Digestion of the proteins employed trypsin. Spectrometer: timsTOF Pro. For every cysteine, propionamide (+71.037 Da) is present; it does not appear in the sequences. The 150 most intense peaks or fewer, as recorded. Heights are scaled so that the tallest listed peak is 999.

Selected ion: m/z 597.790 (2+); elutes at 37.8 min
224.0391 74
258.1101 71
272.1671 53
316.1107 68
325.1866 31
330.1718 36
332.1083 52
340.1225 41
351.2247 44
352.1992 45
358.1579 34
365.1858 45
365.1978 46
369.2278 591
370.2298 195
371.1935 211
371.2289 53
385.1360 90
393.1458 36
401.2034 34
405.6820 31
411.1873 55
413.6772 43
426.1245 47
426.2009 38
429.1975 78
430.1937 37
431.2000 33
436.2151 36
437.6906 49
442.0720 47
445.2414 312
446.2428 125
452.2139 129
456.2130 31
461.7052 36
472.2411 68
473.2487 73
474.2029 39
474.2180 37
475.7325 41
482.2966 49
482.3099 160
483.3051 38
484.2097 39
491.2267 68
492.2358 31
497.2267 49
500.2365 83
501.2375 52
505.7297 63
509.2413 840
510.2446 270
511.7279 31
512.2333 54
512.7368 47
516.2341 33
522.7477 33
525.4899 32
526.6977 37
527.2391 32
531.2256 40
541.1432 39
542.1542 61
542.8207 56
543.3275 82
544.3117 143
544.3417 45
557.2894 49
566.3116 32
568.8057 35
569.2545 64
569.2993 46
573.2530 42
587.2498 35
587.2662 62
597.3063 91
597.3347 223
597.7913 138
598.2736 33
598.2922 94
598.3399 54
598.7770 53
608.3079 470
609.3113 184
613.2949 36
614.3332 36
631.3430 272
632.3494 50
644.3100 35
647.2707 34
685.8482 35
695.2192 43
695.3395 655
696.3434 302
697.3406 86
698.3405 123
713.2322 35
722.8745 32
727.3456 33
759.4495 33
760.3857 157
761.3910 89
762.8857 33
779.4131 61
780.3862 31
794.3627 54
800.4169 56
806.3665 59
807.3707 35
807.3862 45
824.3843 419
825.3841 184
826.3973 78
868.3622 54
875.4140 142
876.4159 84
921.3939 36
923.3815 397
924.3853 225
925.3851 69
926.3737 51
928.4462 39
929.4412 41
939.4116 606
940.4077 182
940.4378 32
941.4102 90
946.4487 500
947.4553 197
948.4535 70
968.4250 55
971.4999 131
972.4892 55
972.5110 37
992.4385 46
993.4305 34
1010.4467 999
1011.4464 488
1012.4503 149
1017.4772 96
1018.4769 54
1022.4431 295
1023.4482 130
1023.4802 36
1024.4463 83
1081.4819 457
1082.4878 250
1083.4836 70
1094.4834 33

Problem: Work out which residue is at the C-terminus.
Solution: Lysine [K].

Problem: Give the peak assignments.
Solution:
- 365.1858: y3 +M[Oxidation]AK
- 452.2139: y4 +S
- 509.2413: y5 +G
- 608.3079: y6 +V
- 695.3395: y7 +S
- 824.3843: y8 +E
- 939.4116: y9 +D
- 1010.4467: y10 +A
- 505.7297: y10^2+
- 1081.4819: y11 +A
- 371.1935: b4
- 500.2365: b5 +E
- 587.2662: b6 +S
- 445.2414: y5-CH4SO
- 491.2267: y5-H2O
- 544.3117: y6-CH4SO
- 631.3430: y7-CH4SO
- 760.3857: y8-CH4SO
- 806.3665: y8-H2O
- 875.4140: y9-CH4SO
- 921.3939: y9-H2O
- 946.4487: y10-CH4SO
- 992.4385: y10-H2O
- 569.2545: b6-H2O
- 472.2411: a5
- 597.7913: p^2+
- 258.1101: internal AAD
- 332.1083: internal DES
- 446.2428: y5-CH4SO iso1
- 501.2375: b5 iso1
- 510.2446: y5 iso1
- 598.2922: p^2+ iso1
- 609.3113: y6 iso1
- 632.3494: y7-CH4SO iso1
- 696.3434: y7 iso1
- 697.3406: y7 iso2
- 761.3910: y8-CH4SO iso1
- 807.3707: y8-H2O iso1
- 825.3841: y8 iso1
- 876.4159: y9-CH4SO iso1
- 940.4077: y9 iso1
- 941.4102: y9 iso2
- 947.4553: y10-CH4SO iso1
- 948.4535: y10-CH4SO iso2
- 1011.4464: y10 iso1
- 1012.4503: y10 iso2
- 1082.4878: y11 iso1
- 1083.4836: y11 iso2

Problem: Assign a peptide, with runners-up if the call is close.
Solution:
- LAADESVGSM[Oxidation]AK: high

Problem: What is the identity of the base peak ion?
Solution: m/z 1010.4467: y10, the last 10 residues (ADESVGSMAK), charge 1+.

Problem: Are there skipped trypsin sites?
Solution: No missed cleavages.

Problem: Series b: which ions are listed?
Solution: b4, b5 and b6.

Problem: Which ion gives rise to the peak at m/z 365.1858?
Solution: Ion: y3. m/z: 365.1858. Corresponds to the last 3 residues (MAK), charge 1+.